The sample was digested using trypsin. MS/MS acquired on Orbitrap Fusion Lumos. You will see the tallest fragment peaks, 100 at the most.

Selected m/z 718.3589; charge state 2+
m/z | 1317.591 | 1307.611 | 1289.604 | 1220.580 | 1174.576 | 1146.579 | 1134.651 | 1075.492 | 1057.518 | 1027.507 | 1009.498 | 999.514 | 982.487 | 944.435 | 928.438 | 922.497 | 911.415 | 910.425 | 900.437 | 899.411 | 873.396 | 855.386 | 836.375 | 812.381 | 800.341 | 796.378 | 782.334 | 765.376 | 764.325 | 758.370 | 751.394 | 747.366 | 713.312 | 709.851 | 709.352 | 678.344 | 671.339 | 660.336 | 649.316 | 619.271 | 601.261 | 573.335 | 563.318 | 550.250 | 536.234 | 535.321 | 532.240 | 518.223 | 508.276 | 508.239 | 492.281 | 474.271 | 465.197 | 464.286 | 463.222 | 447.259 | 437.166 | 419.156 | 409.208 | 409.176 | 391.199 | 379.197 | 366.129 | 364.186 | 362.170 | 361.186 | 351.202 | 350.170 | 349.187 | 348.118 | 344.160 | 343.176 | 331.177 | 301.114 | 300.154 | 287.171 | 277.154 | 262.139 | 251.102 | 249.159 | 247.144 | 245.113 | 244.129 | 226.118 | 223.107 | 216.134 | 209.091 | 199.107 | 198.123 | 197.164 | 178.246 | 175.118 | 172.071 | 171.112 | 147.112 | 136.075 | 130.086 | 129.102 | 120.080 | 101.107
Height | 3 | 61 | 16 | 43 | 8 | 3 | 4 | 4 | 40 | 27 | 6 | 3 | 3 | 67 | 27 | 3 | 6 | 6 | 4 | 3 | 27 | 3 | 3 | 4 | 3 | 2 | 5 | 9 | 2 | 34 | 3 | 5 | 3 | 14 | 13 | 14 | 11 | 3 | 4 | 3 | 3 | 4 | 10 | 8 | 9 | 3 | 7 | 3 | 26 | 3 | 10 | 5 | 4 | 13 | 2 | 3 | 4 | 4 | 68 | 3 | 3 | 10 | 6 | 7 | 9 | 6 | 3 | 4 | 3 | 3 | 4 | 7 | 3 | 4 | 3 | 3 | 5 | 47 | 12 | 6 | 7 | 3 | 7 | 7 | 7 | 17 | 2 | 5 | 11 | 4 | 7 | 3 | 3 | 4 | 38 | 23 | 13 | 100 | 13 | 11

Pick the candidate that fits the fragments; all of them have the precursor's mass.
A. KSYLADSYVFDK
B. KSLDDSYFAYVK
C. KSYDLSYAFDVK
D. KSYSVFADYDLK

Answer: A
Tally of matched b and y ions: 21 for A, 5 for B, 10 for C and 7 for D.

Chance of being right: 99%
Peaks accounted for: {"a1": 101.107, "immonium F": 120.080, "y1-H2O": 129.102, "y1-NH3": 130.086, "immonium Y": 136.075, "y1": 147.112, "b2-H2O": 198.123, "b2-NH3": 199.107, "b2": 216.134, "int(SY-CO)": 223.107, "y2-H2O": 244.129, "y2-NH3": 245.113, "int(VF)": 247.144, "int(YL-CO)": 249.159, "int(SY)": 251.102, "y2": 262.139, "int(YL)": 277.154, "int(LAD)": 300.154, "int(DSY-H2O)": 348.118, "int(SYV)": 350.170, "a3": 351.202, "b3-H2O": 361.186, "b3-NH3": 362.170, "int(SYL)": 364.186, "int(DSY)": 366.129, "b3": 379.197, "y3-H2O": 391.199, "y3": 409.208, "int(ADSY)": 437.166, "a4": 464.286, "int(DSYV)": 465.197, "b4-H2O": 474.271, "b4": 492.281, "y4": 508.276, "a5": 535.321, "b5": 563.318, "b6-H2O": 660.336, "y5": 671.339, "b6": 678.344, "precursor-H2O²⁺": 709.352, "precursor-NH3²⁺": 709.851, "b7-H2O": 747.366, "y6": 758.370, "b7": 765.376, "y7-H2O": 855.386, "y7": 873.396, "b8-H2O": 910.425, "b8-NH3": 911.415, "b8": 928.438, "y8": 944.435, "a9": 999.514, "b9-H2O": 1009.498, "b9": 1027.507, "y9": 1057.518, "a10": 1146.579, "b10": 1174.576, "y10": 1220.580, "b11": 1289.604, "y11": 1307.611}